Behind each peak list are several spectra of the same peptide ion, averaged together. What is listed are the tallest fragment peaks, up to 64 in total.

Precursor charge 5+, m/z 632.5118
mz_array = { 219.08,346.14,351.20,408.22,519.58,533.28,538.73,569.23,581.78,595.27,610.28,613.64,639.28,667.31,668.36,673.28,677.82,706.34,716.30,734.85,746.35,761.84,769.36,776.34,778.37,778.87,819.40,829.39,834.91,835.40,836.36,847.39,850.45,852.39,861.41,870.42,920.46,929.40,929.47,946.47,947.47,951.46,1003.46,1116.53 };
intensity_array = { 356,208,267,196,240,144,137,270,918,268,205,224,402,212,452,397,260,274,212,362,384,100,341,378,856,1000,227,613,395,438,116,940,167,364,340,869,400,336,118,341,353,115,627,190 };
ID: LFGSHGFTVQDMVALSGGHTLGVAHC(cam)ANFK
Conf.: firm, 98%
Lower-ranked matches: none in contention
Mods: carbamidomethylation on C26
Chemical formula: C140H212N40O40S2
Theoretical neutral mass: 3157.5226 Da
Backbone bonds with an ion: 16 of 29
Order taken from the database: L1-F7, Q10-D11, H19-T20, G22-A24, C26-A27, N28-K30
Ion assignments: {"346.14": "internal-DMV", "408.22": "y3", "595.27": "b11++", "613.64": "y18+++", "639.28": "y5", "677.82": "y12++", "706.34": "y13++", "734.85": "y14++", "746.35": "b7", "769.36": "y15-H2O++", "776.34": "y6", "778.37": "y15++", "778.87": "y15++ iso1", "819.40": "a8", "829.39": "b8-H2O", "834.91": "y16++", "835.40": "y16++ iso1", "847.39": "b8", "861.41": "y17-H2O++", "870.42": "y17++", "929.40": "y8-NH3", "946.47": "b9", "947.47": "b9 iso1", "1003.46": "y9", "1116.53": "y10"}

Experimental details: The biological source of the sample is Zea mays. MS2 fragmentation method: CID.